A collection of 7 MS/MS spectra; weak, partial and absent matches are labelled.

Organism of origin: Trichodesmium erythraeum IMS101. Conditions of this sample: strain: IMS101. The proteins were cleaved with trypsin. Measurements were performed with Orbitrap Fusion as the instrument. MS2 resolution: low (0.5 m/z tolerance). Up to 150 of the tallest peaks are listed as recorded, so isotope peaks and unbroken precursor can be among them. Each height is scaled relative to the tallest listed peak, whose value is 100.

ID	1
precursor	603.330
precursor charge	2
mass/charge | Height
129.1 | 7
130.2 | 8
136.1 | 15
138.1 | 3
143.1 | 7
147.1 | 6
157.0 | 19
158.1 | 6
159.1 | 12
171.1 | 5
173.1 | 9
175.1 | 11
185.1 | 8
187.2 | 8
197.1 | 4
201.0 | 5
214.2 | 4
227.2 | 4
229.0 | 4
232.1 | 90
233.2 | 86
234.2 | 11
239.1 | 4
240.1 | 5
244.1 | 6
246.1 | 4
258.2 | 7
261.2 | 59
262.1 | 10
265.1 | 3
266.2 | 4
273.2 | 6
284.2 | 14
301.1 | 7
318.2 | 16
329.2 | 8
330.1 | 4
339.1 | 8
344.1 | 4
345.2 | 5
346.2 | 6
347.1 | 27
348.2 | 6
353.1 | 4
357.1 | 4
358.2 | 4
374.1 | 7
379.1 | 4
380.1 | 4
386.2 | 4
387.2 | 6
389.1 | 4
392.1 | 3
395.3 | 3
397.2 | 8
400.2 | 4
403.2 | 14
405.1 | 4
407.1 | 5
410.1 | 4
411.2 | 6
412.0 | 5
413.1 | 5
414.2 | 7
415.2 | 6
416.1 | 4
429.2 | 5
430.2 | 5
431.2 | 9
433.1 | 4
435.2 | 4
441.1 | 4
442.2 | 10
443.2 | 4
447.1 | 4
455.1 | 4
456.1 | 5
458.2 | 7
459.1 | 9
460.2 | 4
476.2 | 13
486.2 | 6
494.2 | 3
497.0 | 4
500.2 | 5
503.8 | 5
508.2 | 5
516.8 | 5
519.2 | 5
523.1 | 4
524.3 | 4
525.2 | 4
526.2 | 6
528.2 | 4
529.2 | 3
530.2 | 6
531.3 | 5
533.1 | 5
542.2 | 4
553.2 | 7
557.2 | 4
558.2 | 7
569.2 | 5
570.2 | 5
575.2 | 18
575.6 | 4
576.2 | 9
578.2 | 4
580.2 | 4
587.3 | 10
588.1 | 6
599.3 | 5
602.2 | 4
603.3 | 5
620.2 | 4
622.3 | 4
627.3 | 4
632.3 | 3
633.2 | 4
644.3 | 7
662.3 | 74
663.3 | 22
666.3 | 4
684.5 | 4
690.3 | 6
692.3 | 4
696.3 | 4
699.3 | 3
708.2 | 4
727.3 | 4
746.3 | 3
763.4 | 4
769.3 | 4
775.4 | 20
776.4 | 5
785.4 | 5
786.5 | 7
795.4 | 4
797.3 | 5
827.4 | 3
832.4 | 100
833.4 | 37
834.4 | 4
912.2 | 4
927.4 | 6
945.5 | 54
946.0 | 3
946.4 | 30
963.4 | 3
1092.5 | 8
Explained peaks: none made
Best match: not identified

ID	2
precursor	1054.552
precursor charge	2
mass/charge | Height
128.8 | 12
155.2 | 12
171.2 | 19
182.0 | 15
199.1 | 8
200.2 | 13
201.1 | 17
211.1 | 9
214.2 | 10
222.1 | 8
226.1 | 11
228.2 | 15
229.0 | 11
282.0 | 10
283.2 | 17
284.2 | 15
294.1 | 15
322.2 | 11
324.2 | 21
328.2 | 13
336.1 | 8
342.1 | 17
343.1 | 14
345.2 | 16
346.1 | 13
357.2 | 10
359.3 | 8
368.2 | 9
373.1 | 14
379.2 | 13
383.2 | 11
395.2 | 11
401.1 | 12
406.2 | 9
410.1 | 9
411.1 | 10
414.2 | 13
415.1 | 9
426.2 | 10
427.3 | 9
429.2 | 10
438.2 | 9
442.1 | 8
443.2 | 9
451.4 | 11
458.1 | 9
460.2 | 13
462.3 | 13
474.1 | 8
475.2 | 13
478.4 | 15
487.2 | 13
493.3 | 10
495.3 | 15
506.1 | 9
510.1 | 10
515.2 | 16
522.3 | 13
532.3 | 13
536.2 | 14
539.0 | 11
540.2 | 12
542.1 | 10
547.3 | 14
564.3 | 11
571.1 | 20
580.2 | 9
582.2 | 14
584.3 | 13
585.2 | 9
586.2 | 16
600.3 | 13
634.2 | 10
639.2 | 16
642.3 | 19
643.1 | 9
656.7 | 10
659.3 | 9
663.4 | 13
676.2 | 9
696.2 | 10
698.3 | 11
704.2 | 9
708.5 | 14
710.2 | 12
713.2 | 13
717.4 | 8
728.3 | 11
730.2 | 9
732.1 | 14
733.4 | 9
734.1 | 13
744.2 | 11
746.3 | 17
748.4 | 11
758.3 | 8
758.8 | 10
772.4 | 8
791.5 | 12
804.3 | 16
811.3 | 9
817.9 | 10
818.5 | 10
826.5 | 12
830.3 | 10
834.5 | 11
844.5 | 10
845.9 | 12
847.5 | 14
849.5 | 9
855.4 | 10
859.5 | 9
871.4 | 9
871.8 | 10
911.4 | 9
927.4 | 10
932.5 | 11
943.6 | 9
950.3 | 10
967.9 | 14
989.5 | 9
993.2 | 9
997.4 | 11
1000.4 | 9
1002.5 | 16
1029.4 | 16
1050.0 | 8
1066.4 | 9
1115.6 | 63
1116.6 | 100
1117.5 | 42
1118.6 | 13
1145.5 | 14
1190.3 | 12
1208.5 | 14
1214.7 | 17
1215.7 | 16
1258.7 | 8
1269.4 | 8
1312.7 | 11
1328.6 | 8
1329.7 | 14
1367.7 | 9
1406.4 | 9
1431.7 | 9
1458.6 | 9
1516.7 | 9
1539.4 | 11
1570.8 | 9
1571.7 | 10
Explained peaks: 1115.6 = y10 | 1214.7 = y11 | 1215.7 = y11 M+1 | 373.1 = b3-18 | 487.2 = y4 | 600.3 = y5 | 818.5 = y7 | 634.2 = b5-18 | 510.1 = a4 or y9(2+) | 1571.7 = y14 M+1 | 993.2 = b8 | 1570.8 = y14 | 1328.6 = y12 | 359.3 = y3
Best match: FDQFNQNVPLSAFLQALR
Reliability: tentative

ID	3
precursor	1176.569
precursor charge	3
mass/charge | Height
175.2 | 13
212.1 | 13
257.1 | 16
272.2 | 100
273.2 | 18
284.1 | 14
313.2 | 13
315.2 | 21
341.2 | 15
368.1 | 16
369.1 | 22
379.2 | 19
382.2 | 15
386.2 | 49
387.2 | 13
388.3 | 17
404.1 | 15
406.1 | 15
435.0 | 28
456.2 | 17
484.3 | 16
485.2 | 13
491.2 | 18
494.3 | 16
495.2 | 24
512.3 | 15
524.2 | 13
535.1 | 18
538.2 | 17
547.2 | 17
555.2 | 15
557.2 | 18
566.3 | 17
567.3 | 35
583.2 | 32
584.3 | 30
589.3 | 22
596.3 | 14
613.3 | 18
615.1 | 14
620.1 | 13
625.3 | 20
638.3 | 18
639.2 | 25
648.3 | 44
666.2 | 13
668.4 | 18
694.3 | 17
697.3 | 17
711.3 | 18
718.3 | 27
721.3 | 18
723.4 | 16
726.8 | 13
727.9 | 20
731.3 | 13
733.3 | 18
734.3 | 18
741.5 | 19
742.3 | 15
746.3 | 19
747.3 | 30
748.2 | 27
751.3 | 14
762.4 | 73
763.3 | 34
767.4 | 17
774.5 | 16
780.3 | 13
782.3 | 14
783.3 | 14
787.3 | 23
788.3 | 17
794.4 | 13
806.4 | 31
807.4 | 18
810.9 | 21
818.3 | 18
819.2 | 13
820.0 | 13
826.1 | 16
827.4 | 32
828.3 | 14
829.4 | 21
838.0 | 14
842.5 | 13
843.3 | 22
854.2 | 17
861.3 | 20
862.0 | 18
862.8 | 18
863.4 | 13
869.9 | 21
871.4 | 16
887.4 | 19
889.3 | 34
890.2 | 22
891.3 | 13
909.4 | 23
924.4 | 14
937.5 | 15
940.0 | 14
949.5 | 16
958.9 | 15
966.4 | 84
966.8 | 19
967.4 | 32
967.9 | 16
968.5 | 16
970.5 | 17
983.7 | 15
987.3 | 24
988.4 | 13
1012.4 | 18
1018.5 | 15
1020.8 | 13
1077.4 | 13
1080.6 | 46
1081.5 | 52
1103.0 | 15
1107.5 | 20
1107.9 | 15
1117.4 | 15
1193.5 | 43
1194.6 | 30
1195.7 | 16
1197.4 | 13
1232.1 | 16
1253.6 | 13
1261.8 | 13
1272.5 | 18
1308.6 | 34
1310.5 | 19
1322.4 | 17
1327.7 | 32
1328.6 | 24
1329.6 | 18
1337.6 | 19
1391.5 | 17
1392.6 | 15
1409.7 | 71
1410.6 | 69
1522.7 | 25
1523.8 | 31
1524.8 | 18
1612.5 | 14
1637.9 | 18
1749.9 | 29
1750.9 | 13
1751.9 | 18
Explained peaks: none made
Best match: no confident match

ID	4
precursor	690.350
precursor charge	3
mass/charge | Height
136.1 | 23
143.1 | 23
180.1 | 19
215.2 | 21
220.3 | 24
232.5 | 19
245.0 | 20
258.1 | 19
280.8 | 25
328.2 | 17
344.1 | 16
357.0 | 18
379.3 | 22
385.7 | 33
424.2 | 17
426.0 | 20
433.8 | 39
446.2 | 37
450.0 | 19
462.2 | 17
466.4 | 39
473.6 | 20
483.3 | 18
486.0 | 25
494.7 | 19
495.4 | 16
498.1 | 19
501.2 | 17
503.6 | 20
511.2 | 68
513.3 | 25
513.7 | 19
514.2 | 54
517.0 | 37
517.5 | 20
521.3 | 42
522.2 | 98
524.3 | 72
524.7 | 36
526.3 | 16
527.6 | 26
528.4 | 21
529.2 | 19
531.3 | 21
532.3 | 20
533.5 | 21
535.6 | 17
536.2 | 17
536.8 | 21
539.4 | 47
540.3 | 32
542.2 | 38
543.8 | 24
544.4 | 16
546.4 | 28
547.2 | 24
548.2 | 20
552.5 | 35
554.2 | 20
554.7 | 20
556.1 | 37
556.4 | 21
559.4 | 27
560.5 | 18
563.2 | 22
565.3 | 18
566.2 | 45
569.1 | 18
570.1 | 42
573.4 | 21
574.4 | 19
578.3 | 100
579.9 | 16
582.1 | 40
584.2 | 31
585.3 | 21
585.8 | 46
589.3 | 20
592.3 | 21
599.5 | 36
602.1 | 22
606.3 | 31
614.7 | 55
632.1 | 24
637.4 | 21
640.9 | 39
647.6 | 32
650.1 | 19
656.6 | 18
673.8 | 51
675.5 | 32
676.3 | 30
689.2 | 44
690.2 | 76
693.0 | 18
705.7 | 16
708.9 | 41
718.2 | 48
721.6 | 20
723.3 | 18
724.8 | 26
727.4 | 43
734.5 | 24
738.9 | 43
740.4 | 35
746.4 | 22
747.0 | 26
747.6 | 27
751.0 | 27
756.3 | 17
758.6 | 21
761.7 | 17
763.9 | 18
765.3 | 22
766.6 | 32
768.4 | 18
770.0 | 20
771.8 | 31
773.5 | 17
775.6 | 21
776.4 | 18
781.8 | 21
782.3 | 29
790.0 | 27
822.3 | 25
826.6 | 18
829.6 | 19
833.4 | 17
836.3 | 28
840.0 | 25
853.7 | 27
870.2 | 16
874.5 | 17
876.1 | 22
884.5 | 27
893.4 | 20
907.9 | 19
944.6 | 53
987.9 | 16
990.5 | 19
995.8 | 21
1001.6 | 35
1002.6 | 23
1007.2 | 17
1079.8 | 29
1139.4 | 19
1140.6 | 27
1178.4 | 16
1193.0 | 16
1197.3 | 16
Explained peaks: none made
Best match: unassigned

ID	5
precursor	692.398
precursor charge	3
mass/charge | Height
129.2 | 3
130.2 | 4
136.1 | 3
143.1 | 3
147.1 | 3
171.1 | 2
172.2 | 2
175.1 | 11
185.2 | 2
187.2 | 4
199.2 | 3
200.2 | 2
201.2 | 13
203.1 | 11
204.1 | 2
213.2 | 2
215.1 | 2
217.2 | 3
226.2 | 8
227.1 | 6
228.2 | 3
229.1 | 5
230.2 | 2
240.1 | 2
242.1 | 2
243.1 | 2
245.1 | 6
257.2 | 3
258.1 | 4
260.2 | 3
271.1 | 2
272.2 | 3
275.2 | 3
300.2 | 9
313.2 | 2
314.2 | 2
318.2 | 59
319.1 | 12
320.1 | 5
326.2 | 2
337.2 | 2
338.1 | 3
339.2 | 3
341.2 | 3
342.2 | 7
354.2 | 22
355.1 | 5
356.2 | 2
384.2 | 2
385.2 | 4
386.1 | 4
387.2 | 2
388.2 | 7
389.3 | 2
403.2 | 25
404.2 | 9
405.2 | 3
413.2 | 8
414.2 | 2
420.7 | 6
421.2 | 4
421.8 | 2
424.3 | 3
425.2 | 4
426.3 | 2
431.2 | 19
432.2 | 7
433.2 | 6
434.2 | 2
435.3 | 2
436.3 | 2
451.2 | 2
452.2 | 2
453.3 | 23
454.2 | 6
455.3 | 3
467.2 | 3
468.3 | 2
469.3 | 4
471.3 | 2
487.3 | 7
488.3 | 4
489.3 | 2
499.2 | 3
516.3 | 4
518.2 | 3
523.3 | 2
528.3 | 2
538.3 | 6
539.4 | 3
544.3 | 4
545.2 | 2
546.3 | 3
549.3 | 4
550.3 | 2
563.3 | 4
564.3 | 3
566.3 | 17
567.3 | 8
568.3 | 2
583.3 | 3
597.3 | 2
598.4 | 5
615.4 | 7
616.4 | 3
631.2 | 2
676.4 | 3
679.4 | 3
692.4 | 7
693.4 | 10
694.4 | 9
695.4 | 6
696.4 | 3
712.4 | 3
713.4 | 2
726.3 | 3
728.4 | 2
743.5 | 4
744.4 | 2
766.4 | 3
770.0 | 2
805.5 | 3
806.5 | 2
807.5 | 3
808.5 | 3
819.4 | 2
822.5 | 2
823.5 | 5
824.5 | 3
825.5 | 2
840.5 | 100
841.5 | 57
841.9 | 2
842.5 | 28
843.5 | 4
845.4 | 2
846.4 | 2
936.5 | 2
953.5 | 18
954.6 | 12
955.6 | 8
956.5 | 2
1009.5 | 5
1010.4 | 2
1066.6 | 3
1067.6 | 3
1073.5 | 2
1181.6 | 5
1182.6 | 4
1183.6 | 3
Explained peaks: none made
Best match: no reliable match

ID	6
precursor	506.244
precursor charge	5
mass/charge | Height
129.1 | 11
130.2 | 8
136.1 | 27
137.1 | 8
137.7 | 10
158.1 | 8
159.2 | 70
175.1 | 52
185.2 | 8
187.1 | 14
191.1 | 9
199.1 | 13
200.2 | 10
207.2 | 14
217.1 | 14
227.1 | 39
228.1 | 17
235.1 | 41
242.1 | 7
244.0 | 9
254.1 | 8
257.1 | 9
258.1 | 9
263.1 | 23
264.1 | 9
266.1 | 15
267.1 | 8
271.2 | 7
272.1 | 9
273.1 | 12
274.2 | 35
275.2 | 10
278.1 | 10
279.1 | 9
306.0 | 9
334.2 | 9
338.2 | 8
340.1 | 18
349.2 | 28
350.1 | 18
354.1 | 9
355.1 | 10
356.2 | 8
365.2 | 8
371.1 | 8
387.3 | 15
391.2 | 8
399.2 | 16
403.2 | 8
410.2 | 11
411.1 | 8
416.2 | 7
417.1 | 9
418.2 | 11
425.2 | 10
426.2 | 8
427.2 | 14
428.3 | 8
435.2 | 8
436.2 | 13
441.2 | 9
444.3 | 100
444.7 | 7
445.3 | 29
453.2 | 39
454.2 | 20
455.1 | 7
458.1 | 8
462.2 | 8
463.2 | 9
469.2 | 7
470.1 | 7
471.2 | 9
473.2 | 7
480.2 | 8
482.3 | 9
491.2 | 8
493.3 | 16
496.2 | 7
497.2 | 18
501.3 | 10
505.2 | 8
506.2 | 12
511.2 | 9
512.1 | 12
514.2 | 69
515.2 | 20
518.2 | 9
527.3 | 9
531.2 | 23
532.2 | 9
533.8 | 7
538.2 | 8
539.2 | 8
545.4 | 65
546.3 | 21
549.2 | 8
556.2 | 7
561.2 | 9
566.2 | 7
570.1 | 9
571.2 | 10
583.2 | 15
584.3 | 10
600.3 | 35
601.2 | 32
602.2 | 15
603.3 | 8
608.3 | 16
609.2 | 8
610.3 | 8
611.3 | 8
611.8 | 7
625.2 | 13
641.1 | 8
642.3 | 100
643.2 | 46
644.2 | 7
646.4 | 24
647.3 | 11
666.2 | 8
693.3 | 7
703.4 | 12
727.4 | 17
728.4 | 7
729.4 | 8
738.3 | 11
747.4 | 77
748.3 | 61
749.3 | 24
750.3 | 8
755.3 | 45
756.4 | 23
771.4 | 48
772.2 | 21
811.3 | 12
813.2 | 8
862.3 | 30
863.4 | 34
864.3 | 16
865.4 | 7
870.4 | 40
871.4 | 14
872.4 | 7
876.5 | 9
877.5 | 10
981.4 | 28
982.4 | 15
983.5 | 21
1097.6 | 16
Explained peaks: none made
Best match: unassigned

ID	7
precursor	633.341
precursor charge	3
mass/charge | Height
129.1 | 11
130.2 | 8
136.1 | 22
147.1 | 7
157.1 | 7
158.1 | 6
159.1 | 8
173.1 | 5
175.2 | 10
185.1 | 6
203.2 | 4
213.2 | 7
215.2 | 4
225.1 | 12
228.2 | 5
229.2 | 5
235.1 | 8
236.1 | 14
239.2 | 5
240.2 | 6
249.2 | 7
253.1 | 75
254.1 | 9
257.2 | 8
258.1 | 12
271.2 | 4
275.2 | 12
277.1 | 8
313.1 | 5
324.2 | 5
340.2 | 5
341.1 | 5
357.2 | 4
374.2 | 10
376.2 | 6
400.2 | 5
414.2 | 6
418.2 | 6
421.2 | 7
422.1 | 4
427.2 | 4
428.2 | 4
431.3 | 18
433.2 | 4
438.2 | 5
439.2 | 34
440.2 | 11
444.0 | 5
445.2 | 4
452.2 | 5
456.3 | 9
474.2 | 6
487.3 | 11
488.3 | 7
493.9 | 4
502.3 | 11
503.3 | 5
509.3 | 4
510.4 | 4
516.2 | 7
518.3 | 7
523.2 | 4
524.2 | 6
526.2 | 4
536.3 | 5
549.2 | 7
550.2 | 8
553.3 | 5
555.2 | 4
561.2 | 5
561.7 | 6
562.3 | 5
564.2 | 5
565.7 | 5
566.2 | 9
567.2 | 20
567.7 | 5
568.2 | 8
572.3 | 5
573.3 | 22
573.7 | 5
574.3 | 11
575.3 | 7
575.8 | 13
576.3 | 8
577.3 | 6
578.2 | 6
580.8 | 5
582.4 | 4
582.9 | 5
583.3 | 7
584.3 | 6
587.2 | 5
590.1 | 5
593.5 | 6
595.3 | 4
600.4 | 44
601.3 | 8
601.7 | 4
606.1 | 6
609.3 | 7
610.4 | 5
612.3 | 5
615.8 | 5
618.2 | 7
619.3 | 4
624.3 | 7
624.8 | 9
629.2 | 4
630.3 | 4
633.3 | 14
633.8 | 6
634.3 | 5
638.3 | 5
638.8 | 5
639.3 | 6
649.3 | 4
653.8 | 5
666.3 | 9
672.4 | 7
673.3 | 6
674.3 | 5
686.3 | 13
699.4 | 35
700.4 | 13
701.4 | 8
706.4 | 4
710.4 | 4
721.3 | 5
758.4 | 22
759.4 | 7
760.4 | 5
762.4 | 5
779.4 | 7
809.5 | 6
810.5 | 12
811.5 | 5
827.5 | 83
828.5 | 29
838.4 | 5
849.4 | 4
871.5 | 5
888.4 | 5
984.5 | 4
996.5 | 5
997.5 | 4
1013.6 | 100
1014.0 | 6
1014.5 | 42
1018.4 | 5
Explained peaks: 827.5 = b14-98(2+) | 600.4 = b5 or y9(2+) | 699.4 = b6 | 136.1 = imm Y | 810.5 = y6 | 129.1 = a1 or y1-18 | 159.1 = imm W | 147.1 = y1 | 811.5 = y6 M+1
Best match: RITQTVYILPRGWS(ph)K
Reliability: fairly confident
Residues whose order the peaks leave open: R1-V6, Y7-L9, P10-S14